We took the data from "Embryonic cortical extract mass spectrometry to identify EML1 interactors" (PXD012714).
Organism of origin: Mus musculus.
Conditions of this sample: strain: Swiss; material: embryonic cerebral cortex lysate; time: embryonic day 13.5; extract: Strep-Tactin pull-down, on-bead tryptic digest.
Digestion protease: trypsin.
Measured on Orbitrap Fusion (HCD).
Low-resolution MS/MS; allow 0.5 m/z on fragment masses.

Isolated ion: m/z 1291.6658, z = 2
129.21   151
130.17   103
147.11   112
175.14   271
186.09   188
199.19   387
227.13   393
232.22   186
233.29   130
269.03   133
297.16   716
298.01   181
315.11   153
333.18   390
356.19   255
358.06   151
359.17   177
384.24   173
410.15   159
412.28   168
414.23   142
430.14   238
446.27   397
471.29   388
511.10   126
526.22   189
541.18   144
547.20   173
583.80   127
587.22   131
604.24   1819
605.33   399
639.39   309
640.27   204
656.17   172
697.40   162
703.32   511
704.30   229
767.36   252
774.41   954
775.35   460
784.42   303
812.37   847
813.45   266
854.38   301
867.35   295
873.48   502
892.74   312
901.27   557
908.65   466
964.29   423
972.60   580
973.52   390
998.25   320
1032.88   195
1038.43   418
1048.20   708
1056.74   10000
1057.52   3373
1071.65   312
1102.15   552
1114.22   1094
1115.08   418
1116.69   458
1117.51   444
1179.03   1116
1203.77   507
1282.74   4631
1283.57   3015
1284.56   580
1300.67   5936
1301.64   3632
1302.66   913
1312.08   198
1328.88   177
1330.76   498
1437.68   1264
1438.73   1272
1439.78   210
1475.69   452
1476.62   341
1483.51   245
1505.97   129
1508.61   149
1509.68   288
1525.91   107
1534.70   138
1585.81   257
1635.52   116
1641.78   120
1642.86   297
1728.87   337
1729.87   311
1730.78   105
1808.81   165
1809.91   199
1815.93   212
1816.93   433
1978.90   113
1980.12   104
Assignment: IIEDPAQSSGFHPSGSVVAVGTLTGR, 0.99
Chemical formula: C112H180N32O38; Theoretical neutral mass: 2581.3136 Da; Precursor mass error: +1.3 ppm; Intensity explained: 65%; Backbone bonds with an ion: 19 of 25; Organism: Mus musculus; Observed mass: 2581.317 Da
Ions assigned:
- y1+, 175.14
- y3+, 333.18
- y4+, 446.27
- y6+, 604.24
- y7+, 703.32
- y8+, 774.41
- y9+, 873.48
- y10+, 972.60
- y12+, 1116.69
- y13+, 1203.77
- y14+, 1300.67
- y15+, 1437.68
- y18+, 1728.87
- y19+, 1815.93
- y19++, 908.65
- y22++, 1056.74
- y23++, 1114.22
- y24++, 1179.03
- b2+, 227.13
- b3+, 356.19
- b4+, 471.29
- b6+, 639.39
- b7+, 767.36
- b8+, 854.38
- b10+, 998.25
- b18+, 1808.81
- y17-H2O++, 812.37
- a2+, 199.19
- a14+, 1438.73
- p-H2O++, 1282.74
- y6+ 13C, 605.33
- y7+ 13C, 704.30
- y8+ 13C, 775.35
- y10+ 13C, 973.52
- y14+ 13C, 1301.64
- y18+ 13C, 1729.87
- b18+ 13C, 1809.91